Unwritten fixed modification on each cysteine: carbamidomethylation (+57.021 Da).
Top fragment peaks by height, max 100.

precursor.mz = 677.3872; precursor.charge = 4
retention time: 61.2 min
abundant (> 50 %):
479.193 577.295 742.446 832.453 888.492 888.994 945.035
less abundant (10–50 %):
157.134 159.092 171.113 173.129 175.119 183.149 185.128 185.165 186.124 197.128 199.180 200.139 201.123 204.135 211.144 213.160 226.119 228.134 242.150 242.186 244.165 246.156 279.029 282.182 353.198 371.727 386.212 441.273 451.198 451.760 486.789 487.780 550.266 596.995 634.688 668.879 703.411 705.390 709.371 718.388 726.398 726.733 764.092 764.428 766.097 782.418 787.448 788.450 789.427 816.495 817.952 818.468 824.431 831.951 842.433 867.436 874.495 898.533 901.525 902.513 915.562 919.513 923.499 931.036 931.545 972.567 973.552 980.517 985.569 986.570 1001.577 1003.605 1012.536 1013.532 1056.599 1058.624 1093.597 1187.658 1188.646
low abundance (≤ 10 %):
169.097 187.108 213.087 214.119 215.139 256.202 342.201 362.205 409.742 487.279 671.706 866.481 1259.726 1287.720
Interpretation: [-17.0265]-QRESILNVLQRDQVLIIKGATGSGK
Confidence: 90%
Alternative assignments: n/a
Formula: C117H204N36O37; Theoretical neutral mass: 2705.5188 Da; Precursor mass error: +0.3 ppm; Explained intensity: 34%; Cleavages seen: 10 of 24; Species: Drosophila melanogaster; Measured neutral mass: 2705.520 Da; Order not shown by the fragments: Q1-N7, L9-D12, G19-S23, G24-K25
What each peak is: 186.124 y2-H2O+ | 187.108 y2-NH3+ | 204.135 y2+ | 353.198 y8++ | 409.742 y9++ | 577.295 y7+ | 705.390 y8+ | 718.388 b12++ | 782.418 b13++ | 818.468 y9+ | 824.431 b7+ | 831.951 b14++ | 832.453 b14++ isotope | 888.492 b15++ | 888.994 b15++ isotope | 923.499 b8+ | 945.035 b16++ | 1001.577 b17++

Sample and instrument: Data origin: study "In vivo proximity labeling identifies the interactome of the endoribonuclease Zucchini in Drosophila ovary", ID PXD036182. The sample derives from Drosophila melanogaster. Recorded for this sample: material: ovary; genotype: transgenic Zucchini-TurboID; treatment: bait: Zucchini-TurboID; extract: streptavidin-enriched biotinylated peptides. For digestion, trypsin was used. Mass spectrometer Orbitrap Eclipse, fragmentation HCD.